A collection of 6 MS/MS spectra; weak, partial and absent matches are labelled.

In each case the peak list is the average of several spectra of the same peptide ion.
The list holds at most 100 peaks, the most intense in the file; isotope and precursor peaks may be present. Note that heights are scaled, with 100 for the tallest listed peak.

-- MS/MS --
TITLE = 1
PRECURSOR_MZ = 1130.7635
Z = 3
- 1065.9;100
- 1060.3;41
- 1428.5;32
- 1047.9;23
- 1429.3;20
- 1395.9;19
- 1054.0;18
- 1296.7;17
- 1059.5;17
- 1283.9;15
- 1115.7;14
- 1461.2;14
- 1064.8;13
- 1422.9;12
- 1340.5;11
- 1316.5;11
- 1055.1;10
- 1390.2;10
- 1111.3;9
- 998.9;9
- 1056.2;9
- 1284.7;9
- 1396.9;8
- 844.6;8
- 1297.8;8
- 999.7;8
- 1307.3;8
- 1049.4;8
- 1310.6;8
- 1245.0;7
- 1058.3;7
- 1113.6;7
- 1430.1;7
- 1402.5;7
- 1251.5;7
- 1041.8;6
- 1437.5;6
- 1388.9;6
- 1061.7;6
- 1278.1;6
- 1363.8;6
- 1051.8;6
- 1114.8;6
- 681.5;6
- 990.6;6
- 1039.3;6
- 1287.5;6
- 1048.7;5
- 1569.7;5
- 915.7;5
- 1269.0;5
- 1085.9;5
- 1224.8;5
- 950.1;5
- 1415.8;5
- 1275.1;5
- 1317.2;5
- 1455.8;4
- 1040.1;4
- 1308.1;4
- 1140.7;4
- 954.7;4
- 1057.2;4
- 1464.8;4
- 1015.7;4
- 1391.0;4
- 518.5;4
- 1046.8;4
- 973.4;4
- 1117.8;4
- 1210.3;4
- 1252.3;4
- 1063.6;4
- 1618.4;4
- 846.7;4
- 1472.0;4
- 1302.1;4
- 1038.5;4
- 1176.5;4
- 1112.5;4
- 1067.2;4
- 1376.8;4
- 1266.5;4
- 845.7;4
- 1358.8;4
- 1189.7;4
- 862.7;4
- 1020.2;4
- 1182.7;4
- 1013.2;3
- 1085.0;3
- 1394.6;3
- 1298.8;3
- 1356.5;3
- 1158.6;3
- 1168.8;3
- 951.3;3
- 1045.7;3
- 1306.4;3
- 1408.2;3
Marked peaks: 844.6 y7; 973.4 y8; 1158.6 y10; 1287.5 y11; 1569.7 y13; 1047.9 y18++; 1296.7 b11; 998.9 y18-H3PO4++; 1428.5 b24-H2O++ or b24-NH3++; 845.7 y7 M+1; 1297.8 b11 M+1
Match: [+28.0313]-TFADLNRS[+79.9663]PADGEGS[+79.9663]DS[+79.9663]DEANEYYTGGQK[+28.0313]
Match confidence: 85%
Next best: [+28.0313]-T[+79.9663]FADLNRSPADGEGS[+79.9663]DS[+79.9663]DEANEYYTGGQK[+28.0313] (confidence 10%)
Localization is not certain.
Chemical formula: C132H199N36O63P3
Explained intensity: 15%
Bonds covered: 6 of 28
Order taken from the database: T1-D11, G12-D16, S17-D18, A20-N21, Y23-K29

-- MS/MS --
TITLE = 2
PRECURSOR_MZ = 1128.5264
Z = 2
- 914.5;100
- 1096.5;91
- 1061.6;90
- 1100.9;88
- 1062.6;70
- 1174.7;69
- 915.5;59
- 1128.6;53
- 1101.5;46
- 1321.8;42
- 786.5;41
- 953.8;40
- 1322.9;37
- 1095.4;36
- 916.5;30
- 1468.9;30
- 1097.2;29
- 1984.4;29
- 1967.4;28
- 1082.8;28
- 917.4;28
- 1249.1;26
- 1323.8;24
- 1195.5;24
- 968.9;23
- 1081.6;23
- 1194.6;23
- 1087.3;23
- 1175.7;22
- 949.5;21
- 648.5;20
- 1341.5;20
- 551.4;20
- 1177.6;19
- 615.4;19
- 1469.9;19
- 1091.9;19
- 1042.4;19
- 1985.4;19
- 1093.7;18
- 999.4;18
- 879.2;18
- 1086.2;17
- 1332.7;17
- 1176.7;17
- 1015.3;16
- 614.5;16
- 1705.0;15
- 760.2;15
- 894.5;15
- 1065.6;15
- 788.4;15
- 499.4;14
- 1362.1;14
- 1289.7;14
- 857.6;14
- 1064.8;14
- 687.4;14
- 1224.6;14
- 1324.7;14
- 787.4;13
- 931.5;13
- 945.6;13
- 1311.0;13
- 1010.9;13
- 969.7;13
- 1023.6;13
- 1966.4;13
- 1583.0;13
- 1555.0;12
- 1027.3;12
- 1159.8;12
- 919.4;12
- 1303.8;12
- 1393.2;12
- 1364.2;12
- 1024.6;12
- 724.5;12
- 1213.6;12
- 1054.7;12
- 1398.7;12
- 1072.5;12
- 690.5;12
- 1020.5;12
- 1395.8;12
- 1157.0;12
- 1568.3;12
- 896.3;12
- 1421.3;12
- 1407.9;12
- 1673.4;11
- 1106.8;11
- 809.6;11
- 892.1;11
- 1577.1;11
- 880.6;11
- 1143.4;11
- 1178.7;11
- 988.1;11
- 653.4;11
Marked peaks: 499.4 y4; 614.5 y5; 786.5 y7; 857.6 y8; 914.5 y9; 1061.6 y10; 1174.7 y11; 1321.8 y12; 1468.9 y13; 788.4 b7; 1195.5 b10; 1177.6 b10-H2O; 787.4 y7 M+1; 915.5 y9 M+1; 1062.6 y10 M+1; 1175.7 y11 M+1; 1178.7 b10-H2O M+1; 1322.9 y12 M+1; 1469.9 y13 M+1
Match: EEVGEEN[+0.9840]FFLFGATADQVPR
Match confidence: 98%
Next best: n/a
Chemical formula: C101H146N24O35
Explained intensity: 31%
Bonds covered: 9 of 19
Order taken from the database: E1-N7, T14-A15, Q17-R20

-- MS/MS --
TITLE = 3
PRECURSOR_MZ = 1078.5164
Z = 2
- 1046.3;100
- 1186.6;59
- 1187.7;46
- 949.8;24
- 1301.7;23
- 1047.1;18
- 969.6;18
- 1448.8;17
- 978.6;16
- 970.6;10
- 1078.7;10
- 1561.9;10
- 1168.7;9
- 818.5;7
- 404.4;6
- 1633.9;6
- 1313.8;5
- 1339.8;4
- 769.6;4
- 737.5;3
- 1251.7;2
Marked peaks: 404.4 y4; 1633.9 y17; 978.6 y21++; 969.6 b10; 1339.8 b14; 1251.7 b13-NH3; 970.6 b10 M+1
Match: VTGPPAALFDPSN[+0.9840]AGPSGDAGTR
Match confidence: 90%
Next best: n/a
Chemical formula: C92H142N26O34
Explained intensity: 16%
Bonds covered: 5 of 22
Order taken from the database: V1-T2, G3-A6, A7-D10, P11-A14, G15-D19, A20-R23

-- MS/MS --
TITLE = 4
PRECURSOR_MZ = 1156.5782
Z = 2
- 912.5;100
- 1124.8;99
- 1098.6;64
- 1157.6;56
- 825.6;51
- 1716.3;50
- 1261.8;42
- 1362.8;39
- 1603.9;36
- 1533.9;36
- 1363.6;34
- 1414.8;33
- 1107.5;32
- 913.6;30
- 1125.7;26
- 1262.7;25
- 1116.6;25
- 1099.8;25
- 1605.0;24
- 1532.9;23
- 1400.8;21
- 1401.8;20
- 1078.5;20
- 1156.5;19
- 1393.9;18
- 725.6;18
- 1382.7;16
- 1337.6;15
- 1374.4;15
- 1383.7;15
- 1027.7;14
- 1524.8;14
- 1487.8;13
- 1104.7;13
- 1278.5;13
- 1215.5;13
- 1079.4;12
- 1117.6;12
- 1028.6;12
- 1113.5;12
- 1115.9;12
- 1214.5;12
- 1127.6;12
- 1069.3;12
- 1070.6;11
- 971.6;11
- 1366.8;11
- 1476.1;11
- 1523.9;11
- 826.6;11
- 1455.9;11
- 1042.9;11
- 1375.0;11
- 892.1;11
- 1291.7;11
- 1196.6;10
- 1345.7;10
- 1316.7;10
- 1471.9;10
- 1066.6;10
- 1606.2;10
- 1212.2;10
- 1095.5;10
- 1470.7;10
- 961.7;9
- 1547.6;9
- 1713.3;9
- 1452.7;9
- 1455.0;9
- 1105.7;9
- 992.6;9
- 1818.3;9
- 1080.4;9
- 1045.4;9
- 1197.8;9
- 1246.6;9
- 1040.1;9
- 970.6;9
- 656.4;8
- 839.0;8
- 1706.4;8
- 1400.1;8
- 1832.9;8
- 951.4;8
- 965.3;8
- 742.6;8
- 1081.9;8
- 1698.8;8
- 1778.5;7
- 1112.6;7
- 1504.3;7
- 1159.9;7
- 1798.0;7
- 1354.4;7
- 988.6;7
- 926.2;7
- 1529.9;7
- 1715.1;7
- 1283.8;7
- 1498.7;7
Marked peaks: 825.6 y7; 912.5 y8; 1098.6 y9; 1261.8 y10; 1362.8 y11; 1476.1 y12; 1532.9 y13; 1603.9 y14; 1214.5 b12; 1400.8 b13; 1487.8 b14; 1698.8 b16; 1798.0 b17; 1345.7 y11-NH3; 1196.6 b12-H2O; 1382.7 b13-H2O; 1470.7 b14-NH3; 826.6 y7 M+1; 913.6 y8 M+1; 1099.8 y9 M+1; 1262.7 y10 M+1; 1363.6 y11 M+1; 1401.8 b13 M+1; 1605.0 y14 M+1
Match: AM[+15.9949]YNGGVAGLTYWSPNVNILR
Match confidence: 99%
Next best: n/a
Chemical formula: C104H158N28O30S
Explained intensity: 38%
Bonds covered: 10 of 20
Order taken from the database: A1-V7, P15-N16, N18-R21

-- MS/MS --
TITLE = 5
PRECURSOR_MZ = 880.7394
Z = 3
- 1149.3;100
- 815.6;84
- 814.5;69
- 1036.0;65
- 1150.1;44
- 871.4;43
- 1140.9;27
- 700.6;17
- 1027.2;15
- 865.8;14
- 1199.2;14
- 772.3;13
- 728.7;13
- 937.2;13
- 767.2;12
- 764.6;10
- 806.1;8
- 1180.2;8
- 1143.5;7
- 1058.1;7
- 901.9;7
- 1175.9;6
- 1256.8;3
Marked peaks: 700.6 b12++; 728.7 b13++; 772.3 b14++; 871.4 y9-H3PO4; 1143.5 y12-H3PO4; 1058.1 y21-H3PO4++; 1175.9 y22-H2O++; 1036.0 b20-H3PO4++; 1149.3 b22-H3PO4++; 937.2 b18++ or y18++
Match: [+28.0313]-RSK[+28.0313]PIEEEETGSGSQSGGES[+79.9663]PEAK[+28.0313]
Match confidence: 85%
Next best: n/a
Chemical formula: C105H175N30O47P
Explained intensity: 48%
Bonds covered: 3 of 23
Order taken from the database: R1-S12, Q15-K24

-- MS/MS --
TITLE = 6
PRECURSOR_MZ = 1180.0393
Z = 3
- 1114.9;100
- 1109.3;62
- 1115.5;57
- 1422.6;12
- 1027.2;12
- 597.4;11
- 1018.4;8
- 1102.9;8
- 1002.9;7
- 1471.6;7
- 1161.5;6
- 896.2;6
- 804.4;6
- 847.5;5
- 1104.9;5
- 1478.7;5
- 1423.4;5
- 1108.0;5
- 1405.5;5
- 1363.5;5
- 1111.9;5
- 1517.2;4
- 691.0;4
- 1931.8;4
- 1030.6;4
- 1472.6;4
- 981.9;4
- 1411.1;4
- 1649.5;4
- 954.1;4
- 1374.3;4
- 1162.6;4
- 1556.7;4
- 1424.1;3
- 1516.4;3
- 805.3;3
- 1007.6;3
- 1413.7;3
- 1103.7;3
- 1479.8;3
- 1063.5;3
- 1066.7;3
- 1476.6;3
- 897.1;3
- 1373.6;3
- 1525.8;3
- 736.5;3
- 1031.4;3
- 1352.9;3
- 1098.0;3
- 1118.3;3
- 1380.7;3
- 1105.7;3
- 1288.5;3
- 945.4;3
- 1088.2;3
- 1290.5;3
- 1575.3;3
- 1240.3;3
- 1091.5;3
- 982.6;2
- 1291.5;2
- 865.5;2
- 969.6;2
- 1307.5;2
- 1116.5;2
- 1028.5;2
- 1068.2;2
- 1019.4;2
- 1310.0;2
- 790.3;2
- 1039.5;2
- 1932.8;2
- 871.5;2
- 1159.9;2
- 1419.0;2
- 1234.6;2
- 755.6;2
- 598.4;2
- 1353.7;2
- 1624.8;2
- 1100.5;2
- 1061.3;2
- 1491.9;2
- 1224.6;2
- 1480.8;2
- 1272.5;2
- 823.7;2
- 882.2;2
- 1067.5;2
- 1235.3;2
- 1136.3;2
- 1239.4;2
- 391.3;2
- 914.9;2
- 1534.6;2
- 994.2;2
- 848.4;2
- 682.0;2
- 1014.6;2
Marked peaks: 391.3 y3; 736.5 y6; 865.5 y7; 1161.5 y9; 1290.5 y10; 1405.5 y11; 1534.6 y12; 1649.5 y13; 1931.8 y15; 1471.6 y23++; 1556.7 y24++; 597.4 b5; 1234.6 b10; 1363.5 b11; 1478.7 b12; 945.4 b15++; 1002.9 b16++; 1517.2 b24++; 847.5 y7-H2O; 1063.5 y9-H3PO4; 1272.5 y10-H2O; 1307.5 y11-H3PO4; 981.9 y16-H3PO4++; 1039.5 y17-H3PO4++; 1422.6 y23-H3PO4++; 1115.5 y27-H3PO4+++; 1007.6 b9-H3PO4; 1380.7 b12-H3PO4; 691.0 b12-H3PO4++; 755.6 b13-H3PO4++; 954.1 b16-H3PO4++; 1018.4 b17-H3PO4++; 1288.5 b21-H3PO4++; 1352.9 b22-H3PO4++; 1525.8 b25-H3PO4++; 598.4 b5 M+1; 848.4 y7-H2O M+1; 1162.6 y9 M+1; 1291.5 y10 M+1; 1479.8 b12 M+1; 1932.8 y15 M+1
Match: PAEEK[+42.0106]PES[+79.9663]DEEDES[+79.9663]DDEDES[+79.9663]EEDDDSEK[+28.0313]
Match confidence: 50%
Next best: [+42.0106]-PAEEKPES[+79.9663]DEEDES[+79.9663]DDEDES[+79.9663]EEDDDSEK[+28.0313] (confidence 45%)
Localization is not certain.

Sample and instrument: The material is from Arabidopsis thaliana. Fragmentation technique: CID. Fragment m/z values are accurate only to about 0.5.